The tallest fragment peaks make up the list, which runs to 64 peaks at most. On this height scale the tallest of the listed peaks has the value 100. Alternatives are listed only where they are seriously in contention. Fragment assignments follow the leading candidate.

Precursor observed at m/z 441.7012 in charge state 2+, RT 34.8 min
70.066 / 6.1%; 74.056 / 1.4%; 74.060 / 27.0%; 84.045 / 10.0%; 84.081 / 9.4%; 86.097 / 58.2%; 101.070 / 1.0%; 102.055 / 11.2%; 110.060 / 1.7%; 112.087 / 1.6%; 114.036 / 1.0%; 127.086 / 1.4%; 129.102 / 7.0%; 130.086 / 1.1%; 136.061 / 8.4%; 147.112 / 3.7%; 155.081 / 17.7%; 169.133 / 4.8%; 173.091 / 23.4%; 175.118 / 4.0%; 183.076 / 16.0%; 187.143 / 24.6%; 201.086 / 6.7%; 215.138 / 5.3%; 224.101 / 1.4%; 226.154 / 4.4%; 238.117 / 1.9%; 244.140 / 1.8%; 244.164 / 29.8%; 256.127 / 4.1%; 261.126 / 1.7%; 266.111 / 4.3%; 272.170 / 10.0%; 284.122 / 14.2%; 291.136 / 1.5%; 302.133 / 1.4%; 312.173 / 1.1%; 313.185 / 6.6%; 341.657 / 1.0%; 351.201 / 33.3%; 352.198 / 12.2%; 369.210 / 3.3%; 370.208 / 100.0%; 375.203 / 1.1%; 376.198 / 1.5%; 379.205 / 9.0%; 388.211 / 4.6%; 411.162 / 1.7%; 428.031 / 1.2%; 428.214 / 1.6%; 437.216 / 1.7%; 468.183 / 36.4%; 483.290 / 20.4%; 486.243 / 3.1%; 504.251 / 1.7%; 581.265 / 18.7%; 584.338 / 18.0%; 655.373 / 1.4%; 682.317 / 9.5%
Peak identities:
P immonium: 70.066
T immonium: 74.060
E-H2O immonium: 84.045
K-NH3 immonium: 84.081
L/I immonium: 86.097
a1+: 102.055
y1-H2O+: 129.102
y1-NH3+: 130.086
y1+: 147.112
a2+: 173.091
b2-H2O+: 183.076
internal TL-CO: 187.143
b2+: 201.086
internal TL: 215.138
y2-H2O+: 226.154
y2+: 244.164
b3-H2O+: 284.122
y5++: 291.136
b3+: 302.133
y3-H3PO4+: 313.185
y6++: 341.657
y4-H3PO4+: 370.208
y3+: 411.162
y4+: 468.183
y5-H3PO4+: 483.290
y5+: 581.265
y6-H3PO4+: 584.338
y7-H3PO4+: 655.373
y6+: 682.317
Interpretation: EATLGS[Phospho]PK
Match confidence: 0.99
Also possible: none
Chemical formula: C34H60N9O16P
Calculated mass: 881.3896 Da
Error: -1.9 ppm
Intensity explained: 77%
Bond coverage: 6 of 7

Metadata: Species in the dataset: Macaca mulatta and Rattus norvegicus. The sample: material: dorsolateral prefrontal cortex; time: 25.3 years of age; age group: aged; extract: heat-stable fraction, TiO2 phosphopeptide enrichment. Proteolytic enzyme: trypsin. Spectrometer: Q Exactive.